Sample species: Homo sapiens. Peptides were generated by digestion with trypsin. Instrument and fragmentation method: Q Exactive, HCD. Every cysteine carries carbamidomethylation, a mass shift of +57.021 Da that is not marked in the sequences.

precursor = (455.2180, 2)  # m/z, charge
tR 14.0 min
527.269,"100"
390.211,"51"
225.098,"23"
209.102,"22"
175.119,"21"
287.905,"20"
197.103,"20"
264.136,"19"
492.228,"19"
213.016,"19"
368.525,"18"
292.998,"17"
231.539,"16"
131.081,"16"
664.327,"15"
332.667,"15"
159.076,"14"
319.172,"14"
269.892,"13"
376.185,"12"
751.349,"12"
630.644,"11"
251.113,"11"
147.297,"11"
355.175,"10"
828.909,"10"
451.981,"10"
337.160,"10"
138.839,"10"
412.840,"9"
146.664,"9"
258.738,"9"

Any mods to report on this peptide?
None.

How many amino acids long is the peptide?
The peptide has 9 residues.

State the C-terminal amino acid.
Arginine, i.e. R.

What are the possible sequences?
SASHHASGR
Reliability: confident, 99%

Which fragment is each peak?
175.12 [y1], 319.17 [y3], 390.21 [y4], 527.27 [y5], 264.14 [y5^2+], 664.33 [y6], 332.67 [y6^2+], 751.35 [y7], 376.19 [y7^2+], 159.08 [b2], 131.08 [a2], 197.10 [int SH-CO], 209.10 [int HA], 225.10 [int SH]

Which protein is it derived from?
Hornerin (HRNR, Q86YZ3), residues 872 to 880.